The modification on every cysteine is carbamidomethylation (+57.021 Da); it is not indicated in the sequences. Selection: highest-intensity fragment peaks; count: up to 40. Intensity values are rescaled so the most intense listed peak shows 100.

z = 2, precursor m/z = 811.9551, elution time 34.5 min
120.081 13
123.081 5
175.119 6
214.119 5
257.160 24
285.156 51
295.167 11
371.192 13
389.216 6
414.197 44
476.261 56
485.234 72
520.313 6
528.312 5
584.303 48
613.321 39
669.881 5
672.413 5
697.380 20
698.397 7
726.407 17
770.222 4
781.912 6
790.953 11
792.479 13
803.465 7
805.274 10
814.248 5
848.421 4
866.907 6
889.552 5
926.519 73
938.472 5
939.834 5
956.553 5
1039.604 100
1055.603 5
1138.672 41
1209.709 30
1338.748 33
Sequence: [Carbamyl]-AGIEAVLLSLHPGFR - 99%
Modifications: carbamylation on the N-terminus
Chemical formula: C74H119N21O20
Protein: GDP-D-glucose phosphorylase 1 (GDPGP1, Q6ZNW5)
Protein's organism: Homo sapiens
Residues the ladder does not order: A1-I3, L8-S9, P12-F14
Ion assignments: [(120.081, "imm F"), (175.119, "y1"), (257.160, "a3"), (285.156, "b3"), (371.192, "int(GIEA)"), (414.197, "b4"), (476.261, "y4"), (485.234, "b5"), (584.303, "b6"), (613.321, "y5"), (669.881, "y12++"), (697.380, "b7"), (726.407, "y6"), (926.519, "y8"), (1039.604, "y9"), (1138.672, "y10"), (1209.709, "y11"), (1338.748, "y12")]

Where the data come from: Taxon: Homo sapiens. Recorded for this sample: run type: fraction series; strain: HEK293; material: cells; fraction: 12. The protease used was trypsin. Fragmentation mode: HCD.